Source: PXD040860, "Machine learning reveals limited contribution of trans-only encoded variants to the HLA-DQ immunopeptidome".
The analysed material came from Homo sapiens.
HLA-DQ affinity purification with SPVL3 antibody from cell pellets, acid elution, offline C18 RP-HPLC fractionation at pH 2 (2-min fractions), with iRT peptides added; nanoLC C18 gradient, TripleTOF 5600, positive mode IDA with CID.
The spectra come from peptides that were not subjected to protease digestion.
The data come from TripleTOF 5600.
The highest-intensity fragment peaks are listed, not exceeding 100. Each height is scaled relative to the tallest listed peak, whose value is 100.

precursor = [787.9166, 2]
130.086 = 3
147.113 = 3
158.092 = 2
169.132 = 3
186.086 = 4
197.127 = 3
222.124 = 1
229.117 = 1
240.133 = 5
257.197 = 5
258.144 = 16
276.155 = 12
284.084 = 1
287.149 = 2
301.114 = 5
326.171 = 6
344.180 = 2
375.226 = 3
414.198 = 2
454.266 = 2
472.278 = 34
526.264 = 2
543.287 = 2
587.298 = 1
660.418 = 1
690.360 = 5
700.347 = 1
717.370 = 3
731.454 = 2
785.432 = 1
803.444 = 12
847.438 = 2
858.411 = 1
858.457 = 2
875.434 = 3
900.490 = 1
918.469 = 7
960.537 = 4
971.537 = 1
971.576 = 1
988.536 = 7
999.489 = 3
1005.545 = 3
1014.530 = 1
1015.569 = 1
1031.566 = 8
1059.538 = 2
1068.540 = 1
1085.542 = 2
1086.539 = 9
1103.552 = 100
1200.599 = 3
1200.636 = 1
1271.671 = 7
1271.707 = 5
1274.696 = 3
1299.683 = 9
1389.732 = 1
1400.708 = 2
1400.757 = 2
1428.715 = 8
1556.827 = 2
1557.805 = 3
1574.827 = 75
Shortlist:
1) NADLFRGTLDPVEK, firm, 99%
Molecular formula: C69H111N19O23; Calculated monoisotopic mass: 1573.8100 Da; Precursor mass error: +5.5 ppm; Protein match: Heat shock cognate 71 kDa protein (HSPA8, P11142); Location: 306-319
Peak identities:
147.113: y1
276.155: y2
375.226: y3
472.278: y4
587.298: y5
858.457: y8
1274.696: y11
1389.732: y12
186.086: b2
301.114: b3
414.198: b4
717.370: b6
875.434: b8
988.536: b9
1103.552: b10
1200.599: b11
1299.683: b12
1428.715: b13
130.086: y1-NH3
258.144: y2-H2O
454.266: y4-H2O
284.084: b3-NH3
700.347: b6-NH3
858.411: b8-NH3
1085.542: b10-H2O
1086.539: b10-NH3
158.092: a2
847.438: a8
960.537: a9
1271.671: a12
1400.708: a13
1574.827: parent
169.132: internal PV-CO
197.127: internal PV
229.117: internal DL
326.171: internal LDP